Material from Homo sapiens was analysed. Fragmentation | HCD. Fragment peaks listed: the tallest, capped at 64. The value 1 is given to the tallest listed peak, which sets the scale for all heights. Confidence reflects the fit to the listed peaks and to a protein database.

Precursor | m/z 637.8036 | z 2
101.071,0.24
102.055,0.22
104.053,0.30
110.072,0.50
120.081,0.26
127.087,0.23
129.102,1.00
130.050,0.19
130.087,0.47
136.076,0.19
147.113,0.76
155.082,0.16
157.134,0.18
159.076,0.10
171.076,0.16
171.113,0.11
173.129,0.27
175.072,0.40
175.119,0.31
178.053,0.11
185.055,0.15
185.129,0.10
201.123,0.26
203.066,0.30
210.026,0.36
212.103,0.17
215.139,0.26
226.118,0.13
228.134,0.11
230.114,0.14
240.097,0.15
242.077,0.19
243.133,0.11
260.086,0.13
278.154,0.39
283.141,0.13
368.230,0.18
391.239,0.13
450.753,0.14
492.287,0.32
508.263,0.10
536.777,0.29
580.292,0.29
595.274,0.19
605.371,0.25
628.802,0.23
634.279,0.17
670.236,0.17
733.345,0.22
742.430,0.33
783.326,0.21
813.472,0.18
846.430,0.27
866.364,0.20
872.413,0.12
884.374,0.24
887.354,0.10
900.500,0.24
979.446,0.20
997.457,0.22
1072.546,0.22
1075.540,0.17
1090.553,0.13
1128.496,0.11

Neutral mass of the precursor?
The m/z less the proton mass (1.00728), all multiplied by 2, is 1273.593 Da.

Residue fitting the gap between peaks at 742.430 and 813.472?
Between the peaks lies a gap of 71.042, matching alanine (A), for which the residue mass is 71.037.

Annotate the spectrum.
{"147.113": "y(1)", "278.154": "y(2)", "391.239": "y(3)", "492.287": "y(4)", "605.371": "y(5)", "742.430": "y(6)", "813.472": "y(7)", "900.500": "y(8)", "450.753": "y(8)²⁺", "508.263": "y(9)²⁺", "1072.546": "y(10)", "536.777": "y(10)²⁺", "580.292": "y(11)²⁺", "203.066": "b(2)", "260.086": "b(3)", "670.236": "b(7)", "783.326": "b(8)", "884.374": "b(9)", "997.457": "b(10)", "1128.496": "b(11)", "129.102": "y(1)-H2O", "130.087": "y(1)-NH3", "185.055": "b(2)-H2O", "242.077": "b(3)-H2O", "866.364": "b(9)-H2O", "979.446": "b(10)-H2O", "175.072": "a(2)", "628.802": "precursor-H2O²⁺", "159.076": "int. SA", "215.139": "int. LT", "104.053": "imm M", "110.072": "imm H"}

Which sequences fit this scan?
- DSGDSAHLTLMK - 99%